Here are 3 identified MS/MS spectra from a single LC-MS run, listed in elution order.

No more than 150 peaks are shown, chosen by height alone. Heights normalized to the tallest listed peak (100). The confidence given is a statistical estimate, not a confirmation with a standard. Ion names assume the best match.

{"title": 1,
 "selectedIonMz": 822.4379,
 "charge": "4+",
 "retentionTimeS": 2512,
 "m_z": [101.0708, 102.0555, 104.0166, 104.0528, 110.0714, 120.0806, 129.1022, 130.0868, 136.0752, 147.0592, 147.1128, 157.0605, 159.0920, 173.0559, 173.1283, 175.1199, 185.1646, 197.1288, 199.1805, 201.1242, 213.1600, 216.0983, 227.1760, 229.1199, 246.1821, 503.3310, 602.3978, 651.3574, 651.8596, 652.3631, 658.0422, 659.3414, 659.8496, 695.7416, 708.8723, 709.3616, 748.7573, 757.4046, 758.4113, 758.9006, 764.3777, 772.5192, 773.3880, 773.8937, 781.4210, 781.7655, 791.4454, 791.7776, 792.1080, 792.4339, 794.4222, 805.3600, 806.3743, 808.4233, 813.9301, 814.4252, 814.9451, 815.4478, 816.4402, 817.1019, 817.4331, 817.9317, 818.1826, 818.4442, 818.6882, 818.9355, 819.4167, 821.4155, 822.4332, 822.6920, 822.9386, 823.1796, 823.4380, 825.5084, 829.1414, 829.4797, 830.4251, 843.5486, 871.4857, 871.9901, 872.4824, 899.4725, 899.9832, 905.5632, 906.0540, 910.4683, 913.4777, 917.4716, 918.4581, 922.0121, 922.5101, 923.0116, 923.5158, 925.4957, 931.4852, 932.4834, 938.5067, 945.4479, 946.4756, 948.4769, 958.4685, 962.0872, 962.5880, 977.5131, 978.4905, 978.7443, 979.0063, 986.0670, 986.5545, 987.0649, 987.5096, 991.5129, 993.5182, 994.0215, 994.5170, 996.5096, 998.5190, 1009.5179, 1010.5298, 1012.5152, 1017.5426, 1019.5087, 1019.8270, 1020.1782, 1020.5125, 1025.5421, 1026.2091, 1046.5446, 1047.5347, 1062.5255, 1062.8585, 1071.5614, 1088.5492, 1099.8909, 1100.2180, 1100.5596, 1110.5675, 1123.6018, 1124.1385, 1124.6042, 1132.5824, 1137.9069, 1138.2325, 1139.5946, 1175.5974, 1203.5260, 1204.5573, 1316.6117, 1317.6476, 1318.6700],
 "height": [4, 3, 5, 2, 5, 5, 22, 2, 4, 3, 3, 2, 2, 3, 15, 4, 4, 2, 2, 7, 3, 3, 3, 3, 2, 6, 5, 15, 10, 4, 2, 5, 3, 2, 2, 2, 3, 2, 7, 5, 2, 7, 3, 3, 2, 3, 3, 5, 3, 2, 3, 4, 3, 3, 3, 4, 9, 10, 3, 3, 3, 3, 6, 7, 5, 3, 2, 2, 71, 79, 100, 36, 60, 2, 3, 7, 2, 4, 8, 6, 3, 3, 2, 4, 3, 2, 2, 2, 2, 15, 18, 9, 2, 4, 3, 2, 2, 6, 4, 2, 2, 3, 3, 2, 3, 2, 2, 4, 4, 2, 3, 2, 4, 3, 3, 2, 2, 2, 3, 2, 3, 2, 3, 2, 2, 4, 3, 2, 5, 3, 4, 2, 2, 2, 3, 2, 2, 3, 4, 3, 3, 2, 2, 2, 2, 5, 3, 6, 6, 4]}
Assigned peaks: 822.4332 [precursor++++], 922.5101 [y17++ 13C], 922.0121 [y17++], 651.3574 [y12++], 815.4478 [y15++ 13C], 651.8596 [y12++ 13C], 923.0116 [y17++ 13C2], 814.9451 [y15++], 871.4857 [y16++], 758.4113 [y14++], 871.9901 [y16++ 13C], 818.1826 [precursor-NH3++++], 945.4479 [b9+], 1316.6117 [b12+], 1203.5260 [b11+], 120.0806 [immonium F], 110.0714 [immonium H], 652.3631 [y12++ 13C2], 993.5182 [b18++], 175.1199 [y1+], 185.1646 [a2+], 986.0670 [y18++], 1025.5421 [y28+++], 925.4957 [y25+++], 773.3880 [b14++], 994.0215 [b18++ 13C], 773.8937 [b14++ 13C], 994.5170 [b18++ 13C2], 213.1600 [b2+], 102.0555 [immonium E], 1071.5614 [y10-NH3+], 923.5158 [y17++ 13C3], 830.4251 [b8+], 781.4210 [y21+++], 708.8723 [y13++], 104.0528 [immonium M], 977.5131 [y26+++], 913.4777 [y8-NH3+], 996.5096 [y27+++], 764.3777 [b14-H2O++]
Candidate sequences:
#1 VISGRDMADEELKTLIVDGRTGILHGFTSR [high, 90%]
PTMs: none
Explained intensity: 30%
Organism: Akkermansia muciniphila
Precursor neutral mass: 3285.722 Da
Residues the ladder does not order: V1-I2, D6-A8, G19-S29

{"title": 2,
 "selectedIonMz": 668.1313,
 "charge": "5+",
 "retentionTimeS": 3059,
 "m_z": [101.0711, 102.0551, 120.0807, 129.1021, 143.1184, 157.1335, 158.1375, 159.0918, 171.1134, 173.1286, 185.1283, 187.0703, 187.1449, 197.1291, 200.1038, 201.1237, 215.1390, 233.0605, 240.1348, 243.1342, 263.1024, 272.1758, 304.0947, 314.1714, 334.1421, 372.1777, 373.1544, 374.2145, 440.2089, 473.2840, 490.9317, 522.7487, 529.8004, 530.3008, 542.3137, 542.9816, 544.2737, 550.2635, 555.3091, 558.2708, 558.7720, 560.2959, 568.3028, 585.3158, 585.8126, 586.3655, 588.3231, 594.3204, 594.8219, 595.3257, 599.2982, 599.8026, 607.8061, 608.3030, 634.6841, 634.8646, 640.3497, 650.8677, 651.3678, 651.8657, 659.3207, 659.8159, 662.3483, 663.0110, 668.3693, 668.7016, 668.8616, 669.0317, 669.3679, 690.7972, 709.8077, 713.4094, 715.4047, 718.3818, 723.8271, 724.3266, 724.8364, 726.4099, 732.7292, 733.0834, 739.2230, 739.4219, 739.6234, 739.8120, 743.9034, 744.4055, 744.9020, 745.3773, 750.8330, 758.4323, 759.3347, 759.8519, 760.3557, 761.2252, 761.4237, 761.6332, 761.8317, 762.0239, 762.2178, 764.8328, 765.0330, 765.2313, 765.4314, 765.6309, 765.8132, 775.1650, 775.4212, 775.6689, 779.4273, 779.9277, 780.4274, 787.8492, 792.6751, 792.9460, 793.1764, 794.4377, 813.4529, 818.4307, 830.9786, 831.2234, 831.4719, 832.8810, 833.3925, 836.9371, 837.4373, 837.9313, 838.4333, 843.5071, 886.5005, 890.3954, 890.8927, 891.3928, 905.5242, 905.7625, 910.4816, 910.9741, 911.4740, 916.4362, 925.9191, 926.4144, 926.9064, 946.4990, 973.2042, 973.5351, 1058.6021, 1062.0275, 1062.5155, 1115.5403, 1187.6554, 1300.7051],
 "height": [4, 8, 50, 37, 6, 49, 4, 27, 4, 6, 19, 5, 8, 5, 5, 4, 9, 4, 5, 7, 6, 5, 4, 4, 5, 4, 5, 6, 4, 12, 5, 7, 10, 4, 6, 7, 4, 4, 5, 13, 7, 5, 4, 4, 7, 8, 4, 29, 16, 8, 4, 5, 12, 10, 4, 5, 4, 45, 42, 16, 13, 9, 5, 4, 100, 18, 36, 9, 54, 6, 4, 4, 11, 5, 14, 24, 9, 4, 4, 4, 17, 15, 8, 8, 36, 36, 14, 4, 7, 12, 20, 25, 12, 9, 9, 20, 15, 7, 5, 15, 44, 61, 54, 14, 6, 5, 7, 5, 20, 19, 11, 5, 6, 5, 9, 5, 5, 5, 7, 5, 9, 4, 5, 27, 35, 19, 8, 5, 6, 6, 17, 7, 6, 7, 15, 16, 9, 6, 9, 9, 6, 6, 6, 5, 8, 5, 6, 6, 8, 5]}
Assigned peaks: 120.0807 [immonium F], 650.8677 [y11++], 765.0330 [y20+++], 651.3678 [y11++ 13C], 129.1021 [b2++], 743.9034 [y12++], 744.4055 [y12++ 13C], 837.4373 [y14++ 13C], 594.3204 [y10++], 836.9371 [y14++], 159.0918 [immonium W], 724.3266 [b13++ 13C], 759.3347 [b14++], 779.4273 [y13++], 779.9277 [y13++ 13C], 594.8219 [y10++ 13C], 651.8657 [y11++ 13C2], 910.4816 [y15++], 723.8271 [b13++], 744.9020 [y12++ 13C2], 659.3207 [b12++], 558.2708 [b10++], 473.2840 [y4+], 607.8061 [b11++], 780.4274 [y13++ 13C2], 715.4047 [y6+], 608.3030 [b11++ 13C], 529.8004 [y9++], 925.9191 [b17++], 926.4144 [b17++ 13C], 215.1390 [internal LE-CO], 102.0551 [immonium E], 586.3655 [y5+], 1058.6021 [y9+], 1187.6554 [y10+], 595.3257 [y10++ 13C2], 522.7487 [b9++], 585.8126 [y10-NH3++], 243.1342 [internal LE], 750.8330 [b14-NH3++], 558.7720 [b10++ 13C], 374.2145 [y3+], 890.3954 [b16++], 916.4362 [b8+], 1115.5403 [b10+], 263.1024 [internal FD], 843.5071 [y7+], 599.8026 [b11-NH3++ 13C], 1300.7051 [y11+], 334.1421 [internal AFD], 187.0703 [internal DA], 1062.0275 [y18++], 200.1038 [internal AQ], 585.3158 [y10-H2O++], 101.0711 [immonium Q], 832.8810 [b15++], 171.1134 [b3-NH3++], 530.3008 [y9++ 13C], 304.0947 [internal CEA], 233.0605 [internal CE], 599.2982 [b11-NH3++]
Candidate sequences:
#1 KKTNDEEAQAVCEAFDAWLENTKEIVQAR [very high, 99%]
PTMs: none
Explained intensity: 47%
Organism: Akkermansia muciniphila
Precursor neutral mass: 3335.620 Da
Residues the ladder does not order: T3-A8, N21-T22, Q27-R29

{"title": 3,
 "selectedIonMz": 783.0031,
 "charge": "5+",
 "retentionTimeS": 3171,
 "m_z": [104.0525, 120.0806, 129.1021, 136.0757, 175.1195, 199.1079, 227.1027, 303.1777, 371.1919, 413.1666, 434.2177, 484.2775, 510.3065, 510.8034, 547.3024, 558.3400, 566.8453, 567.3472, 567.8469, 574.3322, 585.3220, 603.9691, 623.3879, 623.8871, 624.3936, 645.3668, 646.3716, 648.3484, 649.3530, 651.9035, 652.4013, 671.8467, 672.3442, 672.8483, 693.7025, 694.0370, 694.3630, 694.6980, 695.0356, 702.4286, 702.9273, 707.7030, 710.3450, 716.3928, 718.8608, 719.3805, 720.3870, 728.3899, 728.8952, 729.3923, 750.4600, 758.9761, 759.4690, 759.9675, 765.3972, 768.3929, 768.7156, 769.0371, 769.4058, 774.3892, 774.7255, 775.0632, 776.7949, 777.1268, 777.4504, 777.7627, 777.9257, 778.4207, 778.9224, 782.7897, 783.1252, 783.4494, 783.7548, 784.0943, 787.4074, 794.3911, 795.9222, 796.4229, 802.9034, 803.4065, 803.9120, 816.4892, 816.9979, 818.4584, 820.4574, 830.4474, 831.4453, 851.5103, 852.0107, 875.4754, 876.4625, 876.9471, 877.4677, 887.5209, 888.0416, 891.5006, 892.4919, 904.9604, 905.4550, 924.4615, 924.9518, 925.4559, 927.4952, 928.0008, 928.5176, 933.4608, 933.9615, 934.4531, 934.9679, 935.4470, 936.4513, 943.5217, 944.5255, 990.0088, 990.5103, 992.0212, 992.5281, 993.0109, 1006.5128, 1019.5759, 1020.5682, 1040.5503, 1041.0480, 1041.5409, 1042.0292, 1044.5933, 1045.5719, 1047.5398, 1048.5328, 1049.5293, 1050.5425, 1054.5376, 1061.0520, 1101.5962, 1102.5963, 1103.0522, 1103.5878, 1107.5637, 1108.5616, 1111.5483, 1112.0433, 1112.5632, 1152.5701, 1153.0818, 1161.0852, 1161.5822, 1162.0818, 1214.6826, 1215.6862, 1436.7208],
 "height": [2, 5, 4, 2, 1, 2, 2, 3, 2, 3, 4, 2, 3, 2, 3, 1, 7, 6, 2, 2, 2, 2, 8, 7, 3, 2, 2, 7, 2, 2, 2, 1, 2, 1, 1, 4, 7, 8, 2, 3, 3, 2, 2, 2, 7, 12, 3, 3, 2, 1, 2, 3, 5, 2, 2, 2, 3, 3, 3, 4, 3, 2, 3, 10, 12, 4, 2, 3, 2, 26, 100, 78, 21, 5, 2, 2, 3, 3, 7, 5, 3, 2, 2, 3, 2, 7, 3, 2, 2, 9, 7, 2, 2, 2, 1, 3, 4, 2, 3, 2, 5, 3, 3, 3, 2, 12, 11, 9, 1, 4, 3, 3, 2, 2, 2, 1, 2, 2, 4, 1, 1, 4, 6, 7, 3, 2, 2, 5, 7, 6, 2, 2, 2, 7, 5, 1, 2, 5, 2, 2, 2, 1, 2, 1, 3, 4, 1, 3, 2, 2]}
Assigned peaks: 719.3805 [y7+], 933.4608 [b18++], 933.9615 [b18++ 13C], 875.4754 [y9+], 718.8608 [b13++], 648.3484 [y6+], 802.9034 [b15++], 120.0806 [immonium F], 924.9518 [b18-NH3++], 1107.5637 [y11+], 803.4065 [b15++ 13C], 774.3892 [b22+++], 1161.5822 [b22++ 13C], 434.2177 [y4+], 1006.5128 [y10+], 720.3870 [y7+ 13C], 774.7255 [b22+++ 13C], 795.9222 [y16++], 796.4229 [y16++ 13C], 547.3024 [y5+], 803.9120 [b15++ 13C2], 905.4550 [b17++ 13C], 1161.0852 [b22++], 925.4559 [b18-NH3++ 13C], 818.4584 [y8+], 303.1777 [y3+], 1112.0433 [b21++ 13C], 710.3450 [b13-NH3++], 649.3530 [y6+ 13C], 104.0525 [immonium M], 1108.5616 [y11+ 13C], 794.3911 [b15-NH3++], 371.1919 [internal PTTA], 1111.5483 [b21++], 904.9604 [b17++], 1436.7208 [b13+], 990.5103 [b19++ 13C], 585.3220 [internal PTTAIT], 990.0088 [b19++], 775.0632 [b22+++ 13C2], 484.2775 [internal PTTAI], 787.4074 [y16-NH3++], 1152.5701 [b22-NH3++], 1054.5376 [b20++], 924.4615 [b18-H2O++], 175.1195 [y1+], 1153.0818 [b22-NH3++ 13C], 1162.0818 [b22++ 13C2]
Candidate sequences:
#1 QVHLDELTRSDAAPAFGGIENVPTTAITMGVATIMGAR [high, 90%]
PTMs: none
Explained intensity: 24%
Organism: Akkermansia muciniphila
Precursor neutral mass: 3909.979 Da
Residues the ladder does not order: Q1-A13, P14-A15, F16-G17, P23-I27, G36-A37

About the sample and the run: The material is from Akkermansia muciniphila ATCC BAA-835. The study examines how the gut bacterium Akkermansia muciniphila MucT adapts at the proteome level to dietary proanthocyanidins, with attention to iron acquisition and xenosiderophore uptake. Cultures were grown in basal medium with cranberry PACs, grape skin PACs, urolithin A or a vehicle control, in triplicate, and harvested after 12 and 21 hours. Recorded for this sample: strain: MucT (ATCC BAA-835); material: cells; medium: basal medium; treatment: vehicle control; time: 21 h. The proteins underwent trypsin digestion. Mass spectrometer: Orbitrap Exploris 480. Fragmentation method: HCD.